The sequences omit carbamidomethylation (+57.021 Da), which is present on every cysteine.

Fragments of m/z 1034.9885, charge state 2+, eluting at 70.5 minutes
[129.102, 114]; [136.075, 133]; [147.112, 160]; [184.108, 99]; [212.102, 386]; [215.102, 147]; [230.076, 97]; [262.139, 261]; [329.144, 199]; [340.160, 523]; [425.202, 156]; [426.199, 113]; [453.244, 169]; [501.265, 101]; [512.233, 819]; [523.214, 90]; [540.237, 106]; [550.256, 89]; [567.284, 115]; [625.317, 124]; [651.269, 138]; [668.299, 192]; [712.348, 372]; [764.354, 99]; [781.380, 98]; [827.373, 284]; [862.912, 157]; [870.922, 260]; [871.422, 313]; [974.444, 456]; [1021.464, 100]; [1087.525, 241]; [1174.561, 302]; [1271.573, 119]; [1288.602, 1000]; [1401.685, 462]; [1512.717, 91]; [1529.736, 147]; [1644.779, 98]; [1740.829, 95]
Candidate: VDNPNQINSLFDSISYDK
Match probability: 90%
Elemental formula: C90H137N23O33
Monoisotopic mass: 2067.9749 Da
Error: -6.0 ppm
Explained intensity: 95%
Backbone bonds with an ion: 16 of 17
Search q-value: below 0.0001
Source protein: Glutamyl aminopeptidase-like (LOC116299876, A0A6P8IDN8)
Location: 507-524
Precursor neutral mass: 2067.962 Da
Identified fragments: [(147.112, "y1"), (262.139, "y2"), (425.202, "y3"), (512.233, "y4"), (625.317, "y5"), (712.348, "y6"), (827.373, "y7"), (974.444, "y8"), (1087.525, "y9"), (1174.561, "y10"), (1288.602, "y11"), (1401.685, "y12"), (1529.736, "y13"), (1740.829, "y15"), (870.922, "y15^2"), (215.102, "b2"), (329.144, "b3"), (426.199, "b4"), (540.237, "b5"), (668.299, "b6"), (781.380, "b7"), (1644.779, "b15"), (129.102, "y1-18"), (1271.573, "y11-17"), (1512.717, "y13-17"), (523.214, "b5-17"), (651.269, "b6-17"), (764.354, "b7-17"), (184.108, "int. NP-28"), (212.102, "int. NP"), (230.076, "int. DN"), (340.160, "int. PNQ"), (453.244, "int. PNQI"), (567.284, "int. PNQIN"), (136.075, "imm Y"), (871.422, "y15^2 M+1")]

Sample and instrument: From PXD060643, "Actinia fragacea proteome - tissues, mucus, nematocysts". organism=Actinia fragacea. Conditions of this sample: material: nematocysts; extract: SDT buffer protein extract, trypsin digest. Digestion: trypsin. Mass spectrometer: Q Exactive HF.